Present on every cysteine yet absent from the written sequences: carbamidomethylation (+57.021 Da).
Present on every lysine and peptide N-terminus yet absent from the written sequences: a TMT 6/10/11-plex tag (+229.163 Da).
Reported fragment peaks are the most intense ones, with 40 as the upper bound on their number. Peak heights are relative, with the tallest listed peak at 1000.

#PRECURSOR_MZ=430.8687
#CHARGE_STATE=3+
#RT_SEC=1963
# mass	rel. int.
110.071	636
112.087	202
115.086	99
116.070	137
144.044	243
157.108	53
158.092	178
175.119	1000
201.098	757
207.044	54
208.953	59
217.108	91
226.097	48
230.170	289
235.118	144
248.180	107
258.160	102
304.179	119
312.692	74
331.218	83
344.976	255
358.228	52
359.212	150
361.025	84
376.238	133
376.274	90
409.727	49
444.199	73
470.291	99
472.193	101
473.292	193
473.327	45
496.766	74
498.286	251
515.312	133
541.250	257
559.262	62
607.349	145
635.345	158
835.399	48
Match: ERS(ph)PT(ph)RR (tentative, 55%); or anything else (tentative, 45%)
Fragment ions: immonium R-NH3 (112.09); y1-H2O (157.11); y1-NH3 (158.09); y1 (175.12); cleaved tag (230.17); b2++ (258.16); y2 (331.22); b1 (359.21); b2-NH3 (498.29); b2 (515.31)

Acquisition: The sample comes from Homo sapiens. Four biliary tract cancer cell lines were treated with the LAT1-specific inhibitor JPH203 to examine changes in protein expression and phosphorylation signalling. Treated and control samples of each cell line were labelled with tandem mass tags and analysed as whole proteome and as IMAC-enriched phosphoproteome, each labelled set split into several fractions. Recorded for this sample: strain: KKU-100; material: biliary tract cancer cells; extract: IMAC phosphopeptide enrichment. The digesting enzyme was trypsin. Mass spectrometer: Q Exactive.